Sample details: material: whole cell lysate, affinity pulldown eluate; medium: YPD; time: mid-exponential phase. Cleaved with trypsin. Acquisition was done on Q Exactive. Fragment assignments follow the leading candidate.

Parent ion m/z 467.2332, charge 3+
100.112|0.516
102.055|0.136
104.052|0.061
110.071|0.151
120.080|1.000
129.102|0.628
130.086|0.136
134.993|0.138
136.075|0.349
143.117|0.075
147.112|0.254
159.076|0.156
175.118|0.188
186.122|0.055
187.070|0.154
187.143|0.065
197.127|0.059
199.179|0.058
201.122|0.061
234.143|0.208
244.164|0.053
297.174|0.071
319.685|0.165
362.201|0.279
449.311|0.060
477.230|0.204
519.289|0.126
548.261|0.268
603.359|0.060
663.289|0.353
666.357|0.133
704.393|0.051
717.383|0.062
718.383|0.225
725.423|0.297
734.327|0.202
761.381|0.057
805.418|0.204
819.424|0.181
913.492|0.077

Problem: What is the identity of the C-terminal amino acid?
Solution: K (lysine).

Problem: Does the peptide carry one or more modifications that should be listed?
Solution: No modification to report.

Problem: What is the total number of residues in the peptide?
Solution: It has 14 residues.

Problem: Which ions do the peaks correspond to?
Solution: immonium F 120.080, y_1-18 129.102, y_1-17 130.086, immonium Y 136.075, y_1 147.112, int. AS 159.076, b_2 186.122, int. AD 187.070, y_2 234.143, y_4 362.201, y_5 477.230, b_5 519.289, y_6 548.261, y_7 663.289, b_6 666.357, y_8 734.327

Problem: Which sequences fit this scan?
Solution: GKYGLFADADGASK
Conf.: very strong

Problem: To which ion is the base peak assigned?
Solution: The ion observed at m/z 120.080 is immonium F. It represents the immonium ion of phenylalanine.